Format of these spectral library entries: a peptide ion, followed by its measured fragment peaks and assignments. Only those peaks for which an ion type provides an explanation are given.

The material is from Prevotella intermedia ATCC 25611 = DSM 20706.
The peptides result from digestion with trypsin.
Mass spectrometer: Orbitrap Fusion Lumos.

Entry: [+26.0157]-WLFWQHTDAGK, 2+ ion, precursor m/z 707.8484
110.071 6 imm(H)
120.080 26 imm(F)
129.102 16 y1-H2O
130.086 8 y1-NH3
147.113 14 y1
159.092 33 imm(W)
185.107 79 a1
186.124 7 y2-H2O
204.134 23 y2
213.103 9 b1
275.172 48 y3
298.191 100 a2
326.187 49 b2
334.154 8 internal FW
354.140 8 internal HTD
390.199 15 y4
425.179 9 internal HTDA
471.726 10 y8^2+
473.255 8 b3
491.246 26 y5
545.262 7 y9^2+
610.296 9 y6-H2O
628.305 51 y6
699.338 10 parent-NH3^2+
738.352 20 y7-H2O
739.334 21 y7-NH3
756.363 21 y7
925.411 6 y8-NH3
942.444 57 y8
1071.505 13 y9-H2O
1072.490 9 y9-NH3
1089.511 98 y9
1202.595 38 y10
Confidence: 0.85